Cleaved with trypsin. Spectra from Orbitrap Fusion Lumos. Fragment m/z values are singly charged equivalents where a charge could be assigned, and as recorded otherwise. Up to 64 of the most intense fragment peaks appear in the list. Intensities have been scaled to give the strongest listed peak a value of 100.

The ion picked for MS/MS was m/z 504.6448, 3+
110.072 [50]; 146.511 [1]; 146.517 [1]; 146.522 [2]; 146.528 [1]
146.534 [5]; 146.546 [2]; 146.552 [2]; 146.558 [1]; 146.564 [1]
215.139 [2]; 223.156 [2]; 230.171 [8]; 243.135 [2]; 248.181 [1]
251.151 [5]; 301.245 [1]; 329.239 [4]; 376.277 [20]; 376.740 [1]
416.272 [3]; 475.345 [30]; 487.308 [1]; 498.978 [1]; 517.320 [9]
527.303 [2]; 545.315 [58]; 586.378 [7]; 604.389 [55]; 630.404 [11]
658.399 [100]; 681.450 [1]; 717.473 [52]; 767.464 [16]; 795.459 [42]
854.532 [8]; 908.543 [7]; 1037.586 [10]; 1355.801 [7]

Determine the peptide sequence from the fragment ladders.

Precursor m/z = 504.6448, charge = 3+, neutral mass = 1510.913 Da.

y-ion ladder, read starting at the C-terminus, from H2O plus a proton (19.018):
y1 376.277: +357.259 = K(+229.16)
y2 475.345: +99.068 = V
y3 604.389: +129.044 = E
y4 717.473: +113.084 = L/I
y5 854.532: +137.059 = H
The last y ion falls 657.39 short of MH+, which corresponds to an unread stretch

Here is the b series, read from the N-terminus and starting from a proton (1.007):
b1 329.239: +328.232 = V with the terminal +229.16
b2 416.272: +87.033 = S
b3 545.315: +129.043 = E
b4 658.399: +113.084 = L/I
b5 795.459: +137.060 = H
b6 908.543: +113.084 = L/I
b7 1037.586: +129.043 = E
Going from the last b ion to the whole peptide (MH+ minus water): 456.32 = possibly K(+229.16) + V (order not shown)

Answer: the peptide is [TMT6plex]-VSELHLEVK[TMT6plex], with calculated mass 1510.912 Da. Note that the steps do not separate L from I.

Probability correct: 99%
Fragment annotation: 110.072 is immonium H; 215.139 is int(EL-28); 223.156 is int(LH-28); 230.171 is whole tag; 243.135 is int(EL); 251.151 is int(LH); 301.245 is a1; 329.239 is b1; 376.277 is y1; 416.272 is b2; 475.345 is y2; 517.320 is a3; 527.303 is b3-18; 545.315 is b3; 586.378 is y3-18; 604.389 is y3; 630.404 is a4; 658.399 is b4; 717.473 is y4; 767.464 is a5; 795.459 is b5; 854.532 is y5; 908.543 is b6; 1037.586 is b7